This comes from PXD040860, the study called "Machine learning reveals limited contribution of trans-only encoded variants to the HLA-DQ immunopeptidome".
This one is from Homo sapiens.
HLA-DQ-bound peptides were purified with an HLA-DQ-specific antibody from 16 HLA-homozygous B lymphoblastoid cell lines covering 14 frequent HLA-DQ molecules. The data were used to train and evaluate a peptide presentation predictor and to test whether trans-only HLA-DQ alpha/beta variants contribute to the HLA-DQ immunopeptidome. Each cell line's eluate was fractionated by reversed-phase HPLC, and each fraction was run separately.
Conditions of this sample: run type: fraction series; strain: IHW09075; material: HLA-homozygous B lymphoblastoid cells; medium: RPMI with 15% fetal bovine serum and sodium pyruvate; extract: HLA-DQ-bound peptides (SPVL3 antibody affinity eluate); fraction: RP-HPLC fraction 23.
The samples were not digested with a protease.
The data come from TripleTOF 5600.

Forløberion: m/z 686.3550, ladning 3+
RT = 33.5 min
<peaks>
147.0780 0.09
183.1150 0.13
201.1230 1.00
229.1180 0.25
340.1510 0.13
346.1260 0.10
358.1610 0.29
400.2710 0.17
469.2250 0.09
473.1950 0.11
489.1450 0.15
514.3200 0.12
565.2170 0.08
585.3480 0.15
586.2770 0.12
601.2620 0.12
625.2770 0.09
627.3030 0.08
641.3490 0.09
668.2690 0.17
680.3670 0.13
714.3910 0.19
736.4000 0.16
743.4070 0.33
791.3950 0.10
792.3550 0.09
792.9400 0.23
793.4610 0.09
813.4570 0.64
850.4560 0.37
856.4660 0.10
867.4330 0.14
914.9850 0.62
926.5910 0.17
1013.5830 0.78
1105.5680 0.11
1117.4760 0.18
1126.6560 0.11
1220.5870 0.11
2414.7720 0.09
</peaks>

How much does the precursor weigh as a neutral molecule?
From (m/z − 1.00728) × 3 we get 2056.043 Da.

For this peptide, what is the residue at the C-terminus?
K, that is, lysine.

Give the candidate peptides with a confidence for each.
DLEDLDETISIVEANPRK - secure

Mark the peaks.
201.12: a2
229.12: b2
340.15: b3-18
346.13: internal-DET
358.16: b3
400.27: y3
473.20: b4
514.32: y4
585.35: y5
586.28: b5
680.37: p-18^3
714.39: y6
736.40: y13^2
792.94: y14^2
813.46: y7
850.46: y15^2
914.99: y16^2
1013.58: y9
1126.66: y10

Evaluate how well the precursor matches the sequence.
The error is +5.2 ppm relative to the theoretical m/z of 686.3514.

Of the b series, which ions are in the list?
b2, b3, b4 and b5.

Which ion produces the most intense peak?
Peak at m/z 201.1230, assigned a2: the first 2 residues (DL), charge 1+, minus CO.

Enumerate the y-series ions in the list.
y3, y4, y5, y6, y7, y9, y10, y13, y14, y15 and y16.